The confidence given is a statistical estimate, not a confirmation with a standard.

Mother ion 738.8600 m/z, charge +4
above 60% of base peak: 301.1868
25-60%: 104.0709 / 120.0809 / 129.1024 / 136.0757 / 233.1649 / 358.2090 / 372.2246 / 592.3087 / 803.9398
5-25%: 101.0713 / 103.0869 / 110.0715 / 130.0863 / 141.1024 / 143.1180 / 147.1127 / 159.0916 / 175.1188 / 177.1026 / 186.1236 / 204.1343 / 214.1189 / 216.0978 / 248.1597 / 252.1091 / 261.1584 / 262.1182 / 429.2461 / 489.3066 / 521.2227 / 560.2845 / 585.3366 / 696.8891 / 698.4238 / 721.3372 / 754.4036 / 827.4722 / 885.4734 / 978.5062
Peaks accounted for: {"y1 +K": 147.1127, "y2 +G": 204.1343, "y3 +P": 301.1868, "y4 +A": 372.2246, "y6 +NV": 585.3366, "y7 +I": 698.4238, "b2 +NH": 252.1091, "b8^2": 521.2227, "y1-18": 129.1024, "y1-17": 130.0863, "y2-18": 186.1236, "Imm-Q": 101.0713, "Imm-H": 110.0715}
Match: NHKE[+57.0215]EMSQLTGQNSGDVNVEINVAPGK
Match confidence: doubtful
Could also be: NHKEE[+57.0215]MSQLTGQNSGDVNVEINVAPGK, doubtful; NHK[+57.0215]EEMSQLTGQNSGDVNVEINVAPGK, doubtful; NHKEEM[+57.0215]SQLTGQNSGDVNVEINVAPGK, doubtful
The site of the modification is ambiguous.
Measured neutral mass: 2951.411 Da

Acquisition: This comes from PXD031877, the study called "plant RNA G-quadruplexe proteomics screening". Derived from Arabidopsis thaliana. Proteomics screen to find RNA G-quadruplex (rG4) binding proteins in Arabidopsis thaliana. Biotinylated rG4 bait or single-stranded RNA (for comparison) was used to pull down proteins from seedling lysate, with two biological repeats per bait. The sample: material: 7-day-old seedling lysate. Enzyme: trypsin. Instrument of acquisition: Q Exactive HF-X.